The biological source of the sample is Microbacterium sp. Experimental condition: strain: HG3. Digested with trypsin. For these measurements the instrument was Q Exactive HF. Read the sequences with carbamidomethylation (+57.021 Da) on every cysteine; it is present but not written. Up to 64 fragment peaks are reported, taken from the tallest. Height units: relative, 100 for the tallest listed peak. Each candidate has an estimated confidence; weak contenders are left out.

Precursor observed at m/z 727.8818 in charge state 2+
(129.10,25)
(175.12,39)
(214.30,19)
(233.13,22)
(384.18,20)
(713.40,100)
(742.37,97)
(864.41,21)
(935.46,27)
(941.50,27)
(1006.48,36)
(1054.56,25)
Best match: LRDEIDQALPER (0.90)
Mass error: -2.4 ppm
Bonds covered: 4 of 11
Neutral mass: 1453.749 Da
Residues whose order the peaks leave open: L1-E4, I5-D6, Q7-L9, P10-E11
Fragment ions: y6 at 713.40 | b6 at 742.37 | y1 at 175.12 | y8 at 941.50 | b9 at 1054.56 | y3-NH3 at 384.18